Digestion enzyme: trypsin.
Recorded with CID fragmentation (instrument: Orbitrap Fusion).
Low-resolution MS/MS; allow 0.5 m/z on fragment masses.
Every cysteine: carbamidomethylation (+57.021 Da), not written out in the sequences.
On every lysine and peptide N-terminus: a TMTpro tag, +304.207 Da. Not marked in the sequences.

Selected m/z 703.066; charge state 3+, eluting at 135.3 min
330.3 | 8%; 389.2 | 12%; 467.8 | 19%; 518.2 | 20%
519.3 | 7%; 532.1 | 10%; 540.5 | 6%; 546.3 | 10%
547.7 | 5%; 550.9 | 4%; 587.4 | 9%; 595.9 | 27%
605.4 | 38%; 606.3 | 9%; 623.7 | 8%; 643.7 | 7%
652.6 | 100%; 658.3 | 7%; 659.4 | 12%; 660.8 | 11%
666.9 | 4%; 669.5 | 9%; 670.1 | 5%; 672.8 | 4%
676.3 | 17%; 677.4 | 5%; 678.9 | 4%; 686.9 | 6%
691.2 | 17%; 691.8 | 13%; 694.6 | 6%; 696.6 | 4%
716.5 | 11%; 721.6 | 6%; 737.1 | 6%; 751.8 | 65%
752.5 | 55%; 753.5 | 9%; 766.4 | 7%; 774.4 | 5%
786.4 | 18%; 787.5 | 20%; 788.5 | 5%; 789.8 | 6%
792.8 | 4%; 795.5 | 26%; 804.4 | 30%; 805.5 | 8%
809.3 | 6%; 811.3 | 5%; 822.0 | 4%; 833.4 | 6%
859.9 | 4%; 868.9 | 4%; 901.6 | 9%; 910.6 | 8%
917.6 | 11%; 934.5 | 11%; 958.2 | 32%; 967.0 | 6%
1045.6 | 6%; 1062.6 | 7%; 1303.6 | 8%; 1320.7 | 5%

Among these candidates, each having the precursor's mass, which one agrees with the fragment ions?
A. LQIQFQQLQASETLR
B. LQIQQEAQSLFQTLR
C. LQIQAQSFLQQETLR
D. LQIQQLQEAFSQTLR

LQIQFQQLQASETLR (A). b and y ions matched: 16 for A, 7 for B, 8 for C and 9 for D.

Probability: 0.99
Annotation: 389.2: y3; 467.8: b5 2+; 518.2: y4; 519.3: y4 13C; 546.3: b2; 595.9: b7 2+; 605.4: y5; 606.3: y5 13C; 652.6: b8 2+; 658.3: y6-H2O; 659.4: b3; 660.8: y11 2+; 676.3: y6; 677.4: y6 13C; 751.8: b10 2+; 786.4: b11-H2O 2+ or y7-H2O; 787.5: b4; 788.5: b4 13C; 795.5: b11 2+; 804.4: y7; 805.5: y7 13C; 859.9: b12 2+; 901.6: b13-H2O 2+; 910.6: b13 2+; 917.6: y8 or b5-NH3; 934.5: b5; 958.2: b14-H2O 2+; 967.0: b14 2+; 1062.6: b6; 1320.7: y11